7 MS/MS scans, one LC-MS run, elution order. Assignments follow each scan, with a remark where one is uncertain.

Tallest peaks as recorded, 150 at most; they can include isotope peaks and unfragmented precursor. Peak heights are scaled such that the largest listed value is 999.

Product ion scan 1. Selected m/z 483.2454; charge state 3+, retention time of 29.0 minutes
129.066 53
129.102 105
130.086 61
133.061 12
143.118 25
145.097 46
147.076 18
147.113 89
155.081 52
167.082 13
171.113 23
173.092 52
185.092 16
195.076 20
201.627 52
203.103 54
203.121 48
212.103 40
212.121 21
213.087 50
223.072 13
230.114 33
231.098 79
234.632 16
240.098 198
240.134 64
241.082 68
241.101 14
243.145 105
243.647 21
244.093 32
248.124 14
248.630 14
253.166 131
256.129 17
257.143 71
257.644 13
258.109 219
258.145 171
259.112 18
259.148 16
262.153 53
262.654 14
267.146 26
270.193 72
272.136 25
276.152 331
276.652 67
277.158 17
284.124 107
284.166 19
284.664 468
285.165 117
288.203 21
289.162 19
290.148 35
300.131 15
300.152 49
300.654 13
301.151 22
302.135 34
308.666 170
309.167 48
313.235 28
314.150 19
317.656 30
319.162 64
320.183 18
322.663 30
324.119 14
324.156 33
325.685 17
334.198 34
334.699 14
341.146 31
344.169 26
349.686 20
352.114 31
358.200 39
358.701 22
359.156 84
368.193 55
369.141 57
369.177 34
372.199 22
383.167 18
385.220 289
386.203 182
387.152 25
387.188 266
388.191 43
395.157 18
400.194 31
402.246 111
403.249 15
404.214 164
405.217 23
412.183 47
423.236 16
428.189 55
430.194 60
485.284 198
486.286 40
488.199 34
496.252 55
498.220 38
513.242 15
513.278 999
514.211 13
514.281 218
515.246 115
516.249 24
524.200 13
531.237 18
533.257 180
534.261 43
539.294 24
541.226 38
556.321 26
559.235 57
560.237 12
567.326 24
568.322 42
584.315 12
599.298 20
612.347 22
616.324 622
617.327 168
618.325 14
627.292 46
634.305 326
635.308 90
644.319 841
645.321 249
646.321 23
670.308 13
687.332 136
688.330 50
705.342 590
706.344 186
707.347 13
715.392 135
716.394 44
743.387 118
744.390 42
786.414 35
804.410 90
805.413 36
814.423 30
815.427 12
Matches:
1. IRDQMVATEQEK | 99%
Fragment ions:
b4	513.28
b5	644.32
a5	616.32
y6	705.34
y2	276.15
y5	634.31
b3	385.22
y3-NH3	387.19
b5 isotope	645.32
int(EQ)	258.11
b4 isotope	514.28
int(EQ-H2O)	240.10
a4	485.28
y6 isotope	706.34
y3-H2O	386.20
y4	533.26
y2-H2O	258.15
a5 isotope	617.33
y3	404.21
y6-H2O	687.33
a6	715.39
b2-NH3	253.17
b6	743.39
y4-H2O	515.25
int(ATE-H2O)	284.12
y1-H2O	129.10
y5 isotope	635.31
y7	804.41
y1	147.11
int(TEQ)	359.16
int(TE)	231.10
b2	270.19
b4++	257.14
y1-NH3	130.09
int(ATEQ)	430.19
int(EQE-H2O)	369.14
b3-NH3	368.19
b4-NH3	496.25
int(TE-CO)	203.10
int(AT)	173.09
int(AT-H2O)	155.08
y6-H2O isotope	688.33
int(TE-H2O)	213.09
int(AT-CO)	145.10
b5-NH3	627.29
a6 isotope	716.39
y4 isotope	534.26
y3-NH3 isotope	388.19
b6 isotope	744.39
a4 isotope	486.29
y7 isotope	805.41
int(TEQE)	488.20
int(ATE)	302.14
int(EQ-CO)	230.11
int(DQ)	244.09
int(TEQ-H2O)	341.15
int(RDQ)	400.19
b5++	322.66
y5++	317.66
b7	814.42
y6-H2O++	344.17
int(EQE)	387.15
int(VA-CO)	143.12
int(RD)	272.14
y4-H2O isotope	516.25
b5 2nd isotope	646.32
y3 isotope	405.22
int(VA)	171.11
b6++	372.20
b5-NH3++	314.15
int(RDQM)	531.24
int(EQ) isotope	259.11
y2 isotope	277.16
y2-H2O isotope	259.15
a5 2nd isotope	618.33
b4-NH3++	248.63
int(EQ-H2O) isotope	241.10
y6 2nd isotope	707.35
b4++ isotope	257.64
b7 isotope	815.43

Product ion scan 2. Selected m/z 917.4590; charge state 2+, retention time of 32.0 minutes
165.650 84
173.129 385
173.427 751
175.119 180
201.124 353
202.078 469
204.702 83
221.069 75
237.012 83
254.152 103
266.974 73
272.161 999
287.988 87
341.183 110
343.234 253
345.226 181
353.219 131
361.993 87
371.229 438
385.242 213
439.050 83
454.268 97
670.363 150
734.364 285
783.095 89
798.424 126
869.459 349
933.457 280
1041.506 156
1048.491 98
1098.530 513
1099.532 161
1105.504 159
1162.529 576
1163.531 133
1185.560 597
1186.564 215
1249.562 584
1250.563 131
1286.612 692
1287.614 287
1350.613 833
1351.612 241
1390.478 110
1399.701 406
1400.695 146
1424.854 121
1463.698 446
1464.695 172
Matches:
1. SIAVLTSGGDAQGM[Oxidation]NAAVR | 99%
Fragment ions:
b3	272.16
y14	1350.61
b14-H2O	1286.61
y13-CH4SO	1185.56
y13	1249.56
y12	1162.53
y12-CH4SO	1098.53
y15	1463.70
b4	371.23
y15-CH4SO	1399.70
a2	173.13
b2	201.12
y9-CH4SO	869.46
b14-H2O isotope	1287.61
y7	734.36
y9	933.46
a4	343.23
y14 isotope	1351.61
y13-CH4SO isotope	1186.56
int(AVLT)	385.24
y3	345.23
y1	175.12
y15 isotope	1464.70
y12-CH4SO isotope	1099.53
y11	1105.50
y11-CH4SO	1041.51
y7-CH4SO	670.36
y15-CH4SO isotope	1400.70
y12 isotope	1163.53
b4-H2O	353.22
y13 isotope	1250.56
y8-CH4SO	798.42
b3-H2O	254.15
y10	1048.49

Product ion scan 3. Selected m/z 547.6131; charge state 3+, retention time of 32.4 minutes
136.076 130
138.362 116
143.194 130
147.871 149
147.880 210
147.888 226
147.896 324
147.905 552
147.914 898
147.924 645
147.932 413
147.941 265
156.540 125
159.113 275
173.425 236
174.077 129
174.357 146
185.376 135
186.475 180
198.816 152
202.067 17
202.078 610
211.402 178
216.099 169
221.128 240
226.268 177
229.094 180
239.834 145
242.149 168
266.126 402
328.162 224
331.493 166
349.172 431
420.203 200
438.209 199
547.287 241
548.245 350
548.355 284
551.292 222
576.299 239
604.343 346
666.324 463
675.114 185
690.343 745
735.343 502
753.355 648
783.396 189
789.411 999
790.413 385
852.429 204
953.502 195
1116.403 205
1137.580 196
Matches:
1. HQATLDSVVNNLSDK | 99%
Fragment ions:
y7	789.41
y6	690.34
b7	753.36
b7-H2O	735.34
b6	666.32
y3	349.17
b2	266.13
y7 isotope	790.41
y5	576.30
int(VNN)	328.16
b5	551.29
b8	852.43
b4-H2O	420.20
b4	438.21

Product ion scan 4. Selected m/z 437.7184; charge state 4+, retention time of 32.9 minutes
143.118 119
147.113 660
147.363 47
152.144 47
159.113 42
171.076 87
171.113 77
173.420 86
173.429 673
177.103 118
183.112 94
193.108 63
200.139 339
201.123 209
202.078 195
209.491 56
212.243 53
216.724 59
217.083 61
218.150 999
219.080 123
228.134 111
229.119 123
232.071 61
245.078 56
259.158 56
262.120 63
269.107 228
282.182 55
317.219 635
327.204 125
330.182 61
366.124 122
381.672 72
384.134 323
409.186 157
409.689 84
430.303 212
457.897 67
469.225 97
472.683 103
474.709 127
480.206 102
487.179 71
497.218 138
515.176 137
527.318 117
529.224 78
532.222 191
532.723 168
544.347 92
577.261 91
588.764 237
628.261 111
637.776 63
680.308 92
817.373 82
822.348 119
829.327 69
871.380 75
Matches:
1. IDMHMKDEGFNIVAK | 99%
Fragment ions:
y2	218.15
y1	147.11
y3	317.22
y2-H2O	200.14
int(DMH)	384.13
y4	430.30
a2	201.12
b4	497.22
int(DMHM)	515.18
int(NIV)	327.20
b2	229.12
y5-NH3	527.32
b5	628.26
a4	469.23
y5	544.35
b9++	529.22
b7	871.38
y3++	159.11

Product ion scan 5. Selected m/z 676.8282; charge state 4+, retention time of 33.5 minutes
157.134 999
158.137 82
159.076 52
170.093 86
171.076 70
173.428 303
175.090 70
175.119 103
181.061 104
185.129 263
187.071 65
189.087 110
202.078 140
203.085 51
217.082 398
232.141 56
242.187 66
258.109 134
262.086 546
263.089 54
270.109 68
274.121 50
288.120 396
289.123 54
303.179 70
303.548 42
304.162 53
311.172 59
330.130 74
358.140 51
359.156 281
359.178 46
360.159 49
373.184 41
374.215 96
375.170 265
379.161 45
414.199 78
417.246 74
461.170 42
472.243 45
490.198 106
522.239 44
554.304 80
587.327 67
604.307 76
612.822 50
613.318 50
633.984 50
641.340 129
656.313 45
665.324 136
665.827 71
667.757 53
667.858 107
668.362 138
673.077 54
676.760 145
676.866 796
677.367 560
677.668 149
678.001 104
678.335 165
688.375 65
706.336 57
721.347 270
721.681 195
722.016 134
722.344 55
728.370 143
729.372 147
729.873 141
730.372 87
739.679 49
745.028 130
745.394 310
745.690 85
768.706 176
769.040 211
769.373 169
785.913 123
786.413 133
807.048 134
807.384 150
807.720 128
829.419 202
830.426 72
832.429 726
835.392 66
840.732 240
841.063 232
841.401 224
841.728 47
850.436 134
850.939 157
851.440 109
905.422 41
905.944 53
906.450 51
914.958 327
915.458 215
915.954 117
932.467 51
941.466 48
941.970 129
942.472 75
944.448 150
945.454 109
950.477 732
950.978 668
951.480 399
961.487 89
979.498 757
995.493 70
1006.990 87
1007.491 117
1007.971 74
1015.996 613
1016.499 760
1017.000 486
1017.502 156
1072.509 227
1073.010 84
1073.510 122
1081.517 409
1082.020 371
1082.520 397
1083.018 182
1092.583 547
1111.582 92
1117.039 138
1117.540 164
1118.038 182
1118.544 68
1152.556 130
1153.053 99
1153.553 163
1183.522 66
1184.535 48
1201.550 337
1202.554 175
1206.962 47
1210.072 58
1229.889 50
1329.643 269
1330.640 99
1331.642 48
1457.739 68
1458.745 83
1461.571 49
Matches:
1. AITDAAMMAEELKKEQDTSSHLER | 99%
Fragment ions:
a2	157.13
y17++ isotope	1016.50
y16++	950.48
y16++ isotope	950.98
y17++	1016.00
y17++ 2nd isotope	1017.00
y18++	1081.52
y16++ 2nd isotope	951.48
int(TD)	217.08
y18++ 2nd isotope	1082.52
int(TDA)	288.12
y18++ isotope	1082.02
y10	1201.55
y15++	914.96
int(TDAA)	359.16
y18+++	721.35
y11	1329.64
b2	185.13
y22+++	840.73
y22+++ isotope	841.06
y9	1072.51
y22+++ 2nd isotope	841.40
y15++ isotope	915.46
y20+++ isotope	769.04
y7	829.42
y18+++ isotope	721.68
y18++ 3rd isotope	1083.02
y19++ 2nd isotope	1118.04
y20+++	768.71
y10 isotope	1202.55
y20+++ 2nd isotope	769.37
y19++ isotope	1117.54
y20++ 2nd isotope	1153.55
y14++ isotope	850.94
y17++ 3rd isotope	1017.50
y21+++ isotope	807.38
y8	944.45
y12++	729.37
y6	728.37
y12++ isotope	729.87
y19++	1117.04
y11++	665.32
y18+++ 2nd isotope	722.02
y14++	850.44
int(EQ)	258.11
y21+++	807.05
y13++ isotope	786.41
y19+++	745.03
y20++	1152.56
y5	641.34
y16-NH3++	941.97
y21+++ 2nd isotope	807.72
y13++	785.91
y9 isotope	1073.51
y17-NH3++	1007.49
y15++ 2nd isotope	915.95
int(TS)	189.09
y8 isotope	945.45
y14++ 2nd isotope	851.44
y1	175.12
y11 isotope	1330.64
y20++ isotope	1153.05
y17-H2O++	1006.99
y12++ 2nd isotope	730.37
y12 isotope	1458.75
a2 isotope	158.14
y4	554.30
y16-NH3++ isotope	942.47
y3	417.25
int(AEE)	330.13
y7 isotope	830.43
y11++ isotope	665.83
int(AM-CO)	175.09
int(TS-H2O)	171.08
y19++ 3rd isotope	1118.54
int(TDA-H2O)	270.11
y12	1457.74
int(LK)	242.19
int(DA)	187.07
y21++	1210.07
y18+++ 3rd isotope	722.34
int(TDA) isotope	289.12
int(MM)	263.09
y2	304.16
y15-H2O++	905.94
int(DA-CO)	159.08
int(AM)	203.09
y15-H2O++ isotope	906.45
int(AAM)	274.12
y16+++	633.98
int(TDAA) isotope	360.16
y16-H2O++	941.47
y11 2nd isotope	1331.64
y22+++ 3rd isotope	841.73
b7-H2O	656.31
b5	472.24
int(MAEE)	461.17
Likely also present: NM[Oxidation]LFSGTNVAAGR, charge 2, m/z 677.33; its peaks: y2 232.14, b2 262.09, y3 303.18, y4 374.22, b3 375.17, b4 522.24, y6 587.33, y7 688.38, y8 745.39, y9 832.43, y10 979.50, y11 1092.58

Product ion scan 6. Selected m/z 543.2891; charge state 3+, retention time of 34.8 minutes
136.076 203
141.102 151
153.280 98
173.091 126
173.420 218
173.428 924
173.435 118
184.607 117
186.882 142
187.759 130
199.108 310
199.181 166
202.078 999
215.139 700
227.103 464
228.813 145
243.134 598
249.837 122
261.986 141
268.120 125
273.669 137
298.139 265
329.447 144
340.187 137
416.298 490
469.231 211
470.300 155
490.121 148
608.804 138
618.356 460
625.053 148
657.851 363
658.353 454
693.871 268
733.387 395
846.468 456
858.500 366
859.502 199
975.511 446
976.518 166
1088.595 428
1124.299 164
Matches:
1. LEAPEIELDSDLRK | 50%
2. IEAPEIELDSDLRK | 50%
Fragment ions, taking the likeliest candidate:
a2	215.14
b2	243.13
y3	416.30
y5	618.36
y7	846.47
y11++ isotope	658.35
y8	975.51
y9	1088.60
y6	733.39
y11++	657.85
int(EAP)	298.14
int(PEIE)	469.23
y8 isotope	976.52
int(PEI)	340.19

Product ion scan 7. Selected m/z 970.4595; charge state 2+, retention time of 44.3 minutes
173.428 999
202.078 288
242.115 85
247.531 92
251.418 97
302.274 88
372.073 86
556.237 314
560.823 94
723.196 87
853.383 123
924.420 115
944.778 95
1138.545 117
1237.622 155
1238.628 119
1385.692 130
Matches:
1. [Acetyl]-AQDQAFVTLATNDNYAR | 90%
Fragment ions:
b5	556.24
y11	1237.62
y7	853.38
y11 isotope	1238.63
y10	1138.55
y8	924.42
b2	242.12

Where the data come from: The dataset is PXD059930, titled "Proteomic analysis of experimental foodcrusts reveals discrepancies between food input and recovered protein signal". Foodcrust extracted in 6 M GuHCl, reduced/alkylated (TCEP/CAA), SP3 bead clean-up, trypsin digestion, C18 ZipTip desalting; nanoLC C18 on Orbitrap Fusion, positive mode DDA top12, HCD. Protein digestion was performed with trypsin. Tandem mass spectra were obtained on Orbitrap Fusion by means of HCD fragmentation.